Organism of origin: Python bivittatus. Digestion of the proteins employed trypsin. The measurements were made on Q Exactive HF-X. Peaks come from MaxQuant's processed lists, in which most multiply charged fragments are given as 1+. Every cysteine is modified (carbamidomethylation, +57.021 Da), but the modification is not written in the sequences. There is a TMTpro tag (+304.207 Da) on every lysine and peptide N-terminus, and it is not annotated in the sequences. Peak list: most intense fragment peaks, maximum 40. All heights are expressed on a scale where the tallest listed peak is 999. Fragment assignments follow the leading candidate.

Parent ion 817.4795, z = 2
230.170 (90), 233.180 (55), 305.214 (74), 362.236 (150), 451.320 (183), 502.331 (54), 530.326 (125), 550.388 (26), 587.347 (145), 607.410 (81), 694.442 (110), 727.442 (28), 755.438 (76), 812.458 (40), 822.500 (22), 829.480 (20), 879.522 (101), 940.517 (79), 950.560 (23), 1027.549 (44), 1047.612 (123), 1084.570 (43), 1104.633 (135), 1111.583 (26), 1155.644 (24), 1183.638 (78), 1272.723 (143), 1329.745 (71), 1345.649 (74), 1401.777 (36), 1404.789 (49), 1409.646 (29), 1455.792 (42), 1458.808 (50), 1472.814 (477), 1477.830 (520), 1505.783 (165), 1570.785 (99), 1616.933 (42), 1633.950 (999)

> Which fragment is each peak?
451.320,y1 +K
550.388,y2 +V
607.410,y3 +G
694.442,y4 +S
822.500,y5 +Q
879.522,y6 +G
950.560,y7 +A
1047.612,y8 +P
1104.633,y9 +G
1272.723,y11 +PA
362.236,b1 +G
530.326,b3 +PA
587.347,b4 +G
755.438,b6 +PA
812.458,b7 +G
940.517,b8 +Q
1027.549,b9 +S
1084.570,b10 +G
1183.638,b11 +V
502.331,a3
727.442,a6
1155.644,a11
1633.950,prec
305.214,intact tag

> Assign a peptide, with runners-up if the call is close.
GPAGPAGQSGVK
Confidence: 99%

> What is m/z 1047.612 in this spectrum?
Peak m/z 1047.612 -> y8: the last 8 residues (PAGQSGVK), charge 1+.

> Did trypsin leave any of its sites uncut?
No missed cleavages.

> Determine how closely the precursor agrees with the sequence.
The theoretical value, m/z 817.4795, yields a relative error of 0.0 ppm.

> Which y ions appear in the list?
y1, y2, y3, y4, y5, y6, y7, y8, y9 and y11.